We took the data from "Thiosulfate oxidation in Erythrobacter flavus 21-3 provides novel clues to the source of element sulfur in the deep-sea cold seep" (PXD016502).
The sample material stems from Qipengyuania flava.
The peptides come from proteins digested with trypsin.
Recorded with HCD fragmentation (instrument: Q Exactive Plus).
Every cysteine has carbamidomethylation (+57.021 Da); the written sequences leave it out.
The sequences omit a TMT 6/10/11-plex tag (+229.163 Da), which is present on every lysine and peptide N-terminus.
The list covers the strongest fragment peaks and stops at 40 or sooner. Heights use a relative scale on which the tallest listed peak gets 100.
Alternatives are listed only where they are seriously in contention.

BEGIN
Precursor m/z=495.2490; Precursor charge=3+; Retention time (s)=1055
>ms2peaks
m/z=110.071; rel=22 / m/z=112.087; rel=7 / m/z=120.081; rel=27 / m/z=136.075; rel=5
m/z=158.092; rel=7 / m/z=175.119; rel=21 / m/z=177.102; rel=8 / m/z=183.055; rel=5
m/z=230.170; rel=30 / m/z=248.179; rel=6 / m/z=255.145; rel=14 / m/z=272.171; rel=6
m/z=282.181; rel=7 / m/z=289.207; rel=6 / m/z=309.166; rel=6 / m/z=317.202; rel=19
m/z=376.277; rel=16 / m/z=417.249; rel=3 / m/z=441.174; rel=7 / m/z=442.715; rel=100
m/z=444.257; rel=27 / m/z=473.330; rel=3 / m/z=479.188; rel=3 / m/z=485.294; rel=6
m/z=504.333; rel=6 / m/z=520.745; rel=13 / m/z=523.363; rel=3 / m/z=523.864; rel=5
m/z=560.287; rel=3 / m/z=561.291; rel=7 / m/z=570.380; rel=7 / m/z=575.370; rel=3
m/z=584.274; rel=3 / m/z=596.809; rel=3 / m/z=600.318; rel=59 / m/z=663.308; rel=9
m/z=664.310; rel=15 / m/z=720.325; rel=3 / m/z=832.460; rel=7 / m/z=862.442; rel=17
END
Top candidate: SPADFGVDTAPR and a sodium ion in place of a proton (+21.982 Da), position not fixed by the fragments - 90%
Source protein: Electron transfer flavoprotein subunit beta (D0Y83_02625, A0A222ER76); Protein positions: 203-214
Peak labels:
y1	175.119
y2	272.171
y4	444.257
y8²⁺	442.715
y11²⁺	584.274
b1	317.202
b3	485.294
b4	600.318
y1-NH3	158.092
y2-NH3	255.145
y6-NH3	663.308
y7-NH3	720.325
a1	289.207
int FGVD[Cation:Na]	441.174
immonium R-NH3	112.087
immonium F	120.081
tag ion	230.170